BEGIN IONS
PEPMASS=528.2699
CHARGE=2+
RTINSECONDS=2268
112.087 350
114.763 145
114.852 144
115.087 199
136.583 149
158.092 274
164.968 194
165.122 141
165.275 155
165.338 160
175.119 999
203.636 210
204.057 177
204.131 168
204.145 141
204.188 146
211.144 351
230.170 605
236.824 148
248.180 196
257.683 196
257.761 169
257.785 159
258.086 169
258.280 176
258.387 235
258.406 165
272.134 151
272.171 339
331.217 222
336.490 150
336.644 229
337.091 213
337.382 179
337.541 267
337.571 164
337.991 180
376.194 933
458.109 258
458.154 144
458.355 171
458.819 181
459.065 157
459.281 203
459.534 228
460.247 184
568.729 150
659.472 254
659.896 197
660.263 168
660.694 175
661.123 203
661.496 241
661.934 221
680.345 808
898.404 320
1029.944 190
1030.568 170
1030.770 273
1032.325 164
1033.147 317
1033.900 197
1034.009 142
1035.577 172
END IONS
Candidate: [TMT6plex]-TFSDSNR [75%]; anything else [25%]
Assigned peaks: 112.087 is immonium R-NH3; 158.092 is y1-NH3; 175.119 is y1; 230.170 is intact tag; 272.134 is y2-NH3; 331.217 is b1; 376.194 is y3; 680.345 is b4

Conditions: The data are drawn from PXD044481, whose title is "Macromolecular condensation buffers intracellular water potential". The sample is from Mus musculus. Sample conditions: material: primary lung fibroblasts; tmt channels: control, hypoosmotic, hyperosmotic, low temperature, high temperature (duplicates) mixed in one run. Enzyme used for proteolysis: trypsin. Fragmentation by HCD; spectra measured on Q Exactive.